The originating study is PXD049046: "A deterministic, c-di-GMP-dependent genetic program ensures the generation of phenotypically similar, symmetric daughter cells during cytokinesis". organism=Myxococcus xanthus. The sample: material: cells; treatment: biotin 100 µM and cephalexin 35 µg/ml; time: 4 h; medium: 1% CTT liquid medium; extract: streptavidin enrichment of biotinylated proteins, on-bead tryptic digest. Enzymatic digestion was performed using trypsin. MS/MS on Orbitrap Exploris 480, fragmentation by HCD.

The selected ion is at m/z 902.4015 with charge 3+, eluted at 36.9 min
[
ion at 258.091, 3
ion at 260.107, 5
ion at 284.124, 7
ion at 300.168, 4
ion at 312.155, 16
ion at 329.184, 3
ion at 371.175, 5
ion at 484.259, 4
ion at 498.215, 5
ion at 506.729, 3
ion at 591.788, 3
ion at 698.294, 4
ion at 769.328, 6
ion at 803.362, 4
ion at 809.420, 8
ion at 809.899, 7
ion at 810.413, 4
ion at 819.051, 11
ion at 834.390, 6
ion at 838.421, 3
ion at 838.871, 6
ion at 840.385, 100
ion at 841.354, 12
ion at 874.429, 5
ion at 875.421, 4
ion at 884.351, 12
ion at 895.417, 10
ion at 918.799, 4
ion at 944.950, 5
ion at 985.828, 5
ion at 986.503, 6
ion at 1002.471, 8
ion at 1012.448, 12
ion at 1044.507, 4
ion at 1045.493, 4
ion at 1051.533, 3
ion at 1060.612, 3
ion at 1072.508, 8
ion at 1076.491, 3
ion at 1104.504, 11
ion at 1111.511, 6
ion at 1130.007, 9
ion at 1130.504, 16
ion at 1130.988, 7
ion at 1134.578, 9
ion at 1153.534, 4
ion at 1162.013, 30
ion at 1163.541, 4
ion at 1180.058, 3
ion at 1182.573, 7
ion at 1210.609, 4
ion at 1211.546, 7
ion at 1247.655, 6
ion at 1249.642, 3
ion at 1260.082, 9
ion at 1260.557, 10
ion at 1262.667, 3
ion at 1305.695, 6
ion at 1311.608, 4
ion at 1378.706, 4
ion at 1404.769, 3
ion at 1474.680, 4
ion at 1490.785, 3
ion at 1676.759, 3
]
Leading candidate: GEPVDGM[Oxidation]DVLAMYEAVKDAAEYC[Carbamidomethyl]R
Match confidence: 99%
Alternative assignments: none
PTMs: oxidation on M7 and carbamidomethylation on C23
Formula: C114H177N29O41S3
Error: +0.3 ppm
Cleavages seen: 18 of 23
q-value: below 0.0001
Measured neutral mass: 2704.183 Da
Stretches of unproven order: G1-E2, G6-M7, A20-E21, Y22-R24
Peak labels: 698.294 = y5, 769.328 = y6, 884.351 = y7, 1012.448 = y8, 506.729 = y8²⁺, 1111.511 = y9, 1182.573 = y10, 591.788 = y10²⁺, 1311.608 = y11, 1474.680 = y12, 803.362 = y13²⁺, 1676.759 = y14, 838.871 = y14²⁺, 895.417 = y15²⁺, 944.950 = y16²⁺, 1002.471 = y17²⁺, 1162.013 = y20²⁺, 1211.546 = y21²⁺, 1260.082 = y22²⁺, 840.385 = y22³⁺, 284.124 = b3, 498.215 = b5, 1104.504 = b21²⁺, 1130.007 = y20-CH4SO²⁺, 312.155 = internal-PVD, 1130.504 = y20-CH4SO²⁺+i